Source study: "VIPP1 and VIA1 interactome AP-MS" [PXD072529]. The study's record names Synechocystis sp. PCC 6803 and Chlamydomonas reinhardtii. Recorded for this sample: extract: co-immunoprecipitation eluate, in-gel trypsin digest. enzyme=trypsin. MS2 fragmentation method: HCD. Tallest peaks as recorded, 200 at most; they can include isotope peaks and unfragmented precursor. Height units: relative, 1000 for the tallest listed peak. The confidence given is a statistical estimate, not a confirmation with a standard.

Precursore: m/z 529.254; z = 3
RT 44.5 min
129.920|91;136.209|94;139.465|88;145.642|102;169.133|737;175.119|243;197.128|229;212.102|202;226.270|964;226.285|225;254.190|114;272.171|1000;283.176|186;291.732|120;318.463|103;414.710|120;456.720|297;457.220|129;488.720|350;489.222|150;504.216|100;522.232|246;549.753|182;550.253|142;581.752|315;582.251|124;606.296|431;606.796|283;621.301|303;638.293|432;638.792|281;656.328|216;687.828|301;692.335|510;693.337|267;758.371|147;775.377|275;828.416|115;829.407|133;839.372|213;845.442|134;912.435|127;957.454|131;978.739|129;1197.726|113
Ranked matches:
1. GGPVLADHM(ox)AVESMR 99%
Modifications: oxidation on M9 | Chemical formula: C65H108N20O22S2 | Intensity explained: 52% | Cleavages seen: 9 of 14
Labelled peaks: 175.119 (y1); 212.102 (b3); 456.720 (y8-CH4SO++); 457.220 (y8-CH4SO++ M+1); 488.720 (y8++); 489.222 (y8++ M+1); 522.232 (y4); 549.753 (y10-CH4SO++); 550.253 (y10-CH4SO++ M+1); 581.752 (y10++); 582.251 (y10++ M+1); 606.296 (y11-CH4SO++); 606.796 (y11-CH4SO++ M+1); 621.301 (y5); 638.293 (y11++); 638.792 (y11++ M+1); 687.828 (y12++); 692.335 (y6); 693.337 (y6 M+1); 775.377 (y7-CH4SO); 839.372 (y7); 912.435 (y8-CH4SO)